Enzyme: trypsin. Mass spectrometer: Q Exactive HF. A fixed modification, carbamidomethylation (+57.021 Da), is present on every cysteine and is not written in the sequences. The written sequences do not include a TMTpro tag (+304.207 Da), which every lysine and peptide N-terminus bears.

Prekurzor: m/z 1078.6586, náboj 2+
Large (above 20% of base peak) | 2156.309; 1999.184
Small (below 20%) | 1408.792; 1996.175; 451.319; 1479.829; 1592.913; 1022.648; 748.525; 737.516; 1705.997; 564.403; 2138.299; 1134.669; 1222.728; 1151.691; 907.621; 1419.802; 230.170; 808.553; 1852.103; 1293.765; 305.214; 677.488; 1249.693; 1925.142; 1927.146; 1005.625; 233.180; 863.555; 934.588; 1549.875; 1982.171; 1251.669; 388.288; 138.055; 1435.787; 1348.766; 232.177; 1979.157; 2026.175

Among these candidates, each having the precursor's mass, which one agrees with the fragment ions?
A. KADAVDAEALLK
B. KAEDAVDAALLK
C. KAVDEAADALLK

The answer is C, KAVDEAADALLK. b and y ions matched: 12 for A, 14 for B and 22 for C.

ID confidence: secure, 99%
Annotation: 451.319 (y1); 564.403 (y2); 677.488 (y3); 748.525 (y4); 863.555 (y5); 934.588 (y6); 1005.625 (y7); 1134.669 (y8); 1249.693 (y9); 1348.766 (y10); 1419.802 (y11); 737.516 (b1); 808.553 (b2); 907.621 (b3); 1022.648 (b4); 1151.691 (b5); 1222.728 (b6); 1293.765 (b7); 1408.792 (b8); 1479.829 (b9); 1592.913 (b10); 1705.997 (b11); 2156.309 (parent); 305.214 (tag ion)